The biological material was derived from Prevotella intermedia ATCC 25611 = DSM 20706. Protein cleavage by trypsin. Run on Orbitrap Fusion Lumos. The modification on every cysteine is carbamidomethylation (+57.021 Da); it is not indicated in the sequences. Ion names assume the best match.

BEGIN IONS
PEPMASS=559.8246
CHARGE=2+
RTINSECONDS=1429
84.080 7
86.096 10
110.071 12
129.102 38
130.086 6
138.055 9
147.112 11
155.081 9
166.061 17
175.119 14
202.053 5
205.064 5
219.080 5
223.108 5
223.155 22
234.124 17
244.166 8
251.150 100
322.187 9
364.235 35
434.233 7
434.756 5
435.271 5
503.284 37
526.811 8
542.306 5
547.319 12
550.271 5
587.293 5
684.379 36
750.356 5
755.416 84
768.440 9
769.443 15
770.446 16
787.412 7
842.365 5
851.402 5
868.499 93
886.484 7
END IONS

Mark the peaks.
175.12: y1+ +R
434.23: y4+ +STA
547.32: y5+ +L
684.38: y6+ +H
755.42: y7+ +A
868.50: y8+ +I
434.76: y8++
503.28: y9++ +H
251.15: b2+ +LH
364.24: b3+ +I
435.27: b4+ +A
223.16: a2+
322.19: internal HIA
86.10: immonium L/I
110.07: immonium H

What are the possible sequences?
LHIAHLSTAR (99%)

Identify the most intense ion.
Peak at m/z 251.150, assigned b2+: the first 2 residues (LH), charge 1+.

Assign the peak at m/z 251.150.
Peak m/z 251.150 -> b2+: the first 2 residues (LH), charge 1+.

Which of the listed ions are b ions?
b2, b3 and b4.